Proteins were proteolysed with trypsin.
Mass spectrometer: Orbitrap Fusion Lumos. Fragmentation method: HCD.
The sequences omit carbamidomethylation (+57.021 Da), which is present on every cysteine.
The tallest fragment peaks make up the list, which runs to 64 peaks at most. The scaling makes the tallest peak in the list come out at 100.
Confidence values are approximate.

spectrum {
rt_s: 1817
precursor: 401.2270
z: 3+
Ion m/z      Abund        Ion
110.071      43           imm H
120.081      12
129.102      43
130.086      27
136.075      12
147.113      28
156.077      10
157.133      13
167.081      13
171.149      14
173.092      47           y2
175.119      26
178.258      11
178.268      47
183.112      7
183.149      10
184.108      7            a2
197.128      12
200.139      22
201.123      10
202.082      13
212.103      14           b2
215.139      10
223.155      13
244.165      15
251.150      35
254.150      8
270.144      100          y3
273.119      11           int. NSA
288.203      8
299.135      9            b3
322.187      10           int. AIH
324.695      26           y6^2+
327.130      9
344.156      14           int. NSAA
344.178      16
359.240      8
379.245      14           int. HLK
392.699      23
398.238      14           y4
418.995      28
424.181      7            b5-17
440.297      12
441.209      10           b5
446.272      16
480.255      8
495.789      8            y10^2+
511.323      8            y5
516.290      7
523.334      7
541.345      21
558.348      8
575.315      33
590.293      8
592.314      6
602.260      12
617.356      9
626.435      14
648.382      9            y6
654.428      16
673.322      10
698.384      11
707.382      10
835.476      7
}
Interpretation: PNSAAIHLKPPG, 99%
Modifications: none
Explained intensity: 33%
Bond coverage: 8 of 11
Protein: PHD finger protein 24 (PHF24, A0A096P197)